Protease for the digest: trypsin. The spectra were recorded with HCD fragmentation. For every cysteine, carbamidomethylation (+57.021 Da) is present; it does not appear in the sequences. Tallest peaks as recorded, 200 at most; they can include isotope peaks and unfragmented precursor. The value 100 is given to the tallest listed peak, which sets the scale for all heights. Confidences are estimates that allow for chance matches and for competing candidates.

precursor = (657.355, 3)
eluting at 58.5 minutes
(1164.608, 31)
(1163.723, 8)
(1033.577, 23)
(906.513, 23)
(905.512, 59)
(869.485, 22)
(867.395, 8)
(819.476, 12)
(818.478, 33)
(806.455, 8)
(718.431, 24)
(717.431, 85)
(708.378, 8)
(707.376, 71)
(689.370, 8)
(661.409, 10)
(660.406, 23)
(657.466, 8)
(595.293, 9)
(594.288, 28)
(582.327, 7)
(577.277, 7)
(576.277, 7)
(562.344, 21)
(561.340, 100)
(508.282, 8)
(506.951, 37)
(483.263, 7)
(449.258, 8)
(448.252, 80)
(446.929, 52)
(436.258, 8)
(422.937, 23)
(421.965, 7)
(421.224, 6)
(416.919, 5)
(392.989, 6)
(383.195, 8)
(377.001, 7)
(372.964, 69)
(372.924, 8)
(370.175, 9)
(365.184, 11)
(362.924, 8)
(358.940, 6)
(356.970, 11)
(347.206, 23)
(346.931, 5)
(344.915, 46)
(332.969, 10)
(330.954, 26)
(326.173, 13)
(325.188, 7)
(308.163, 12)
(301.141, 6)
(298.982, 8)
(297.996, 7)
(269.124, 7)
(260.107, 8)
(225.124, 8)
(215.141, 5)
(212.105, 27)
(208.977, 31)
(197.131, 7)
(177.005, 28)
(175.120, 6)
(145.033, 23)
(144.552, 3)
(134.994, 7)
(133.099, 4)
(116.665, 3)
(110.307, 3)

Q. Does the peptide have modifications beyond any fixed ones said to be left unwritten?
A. Yes. The peptide carries the following: cyclisation to pyroglutamate on the N-terminus.

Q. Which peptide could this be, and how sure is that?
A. [Gln->pyro-Glu]-QLTGPNLVMQSTGVLTATR
Confidence: secure

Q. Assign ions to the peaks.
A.
175.12,y(1)
197.13,a(2)
212.11,internal-PN
215.14,internal-LT
225.12,b(2)
260.11,internal-MQ
269.12,internal-GPN
308.16,b(3)-H2O
325.19,internal-PNL
326.17,b(3)
347.21,y(3)
365.18,b(4)-H2O
370.18,internal-TGPN
383.20,b(4)
448.25,y(4)
449.26,y(4) isotope
508.28,y(10)-H2O++
561.34,y(5)
562.34,y(5) isotope
576.28,b(6)-H2O
594.29,b(6)
595.29,b(6) isotope
660.41,y(6)
661.41,y(6) isotope
689.37,b(7)-H2O
707.38,b(7)
708.38,b(7) isotope
717.43,y(7)
718.43,y(7) isotope
806.46,b(8)
818.48,y(8)
819.48,y(8) isotope
905.51,y(9)
906.51,y(9) isotope
1033.58,y(10)
1164.61,y(11)

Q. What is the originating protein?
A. Protein EVI2A (EVI2A, P22794), residues 201 to 219.

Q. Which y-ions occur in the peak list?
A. y1, y3, y4, y5, y6, y7, y8, y9, y10 and y11.

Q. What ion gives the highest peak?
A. m/z 561.340 is y(5): the last 5 residues (LTATR), charge 1+.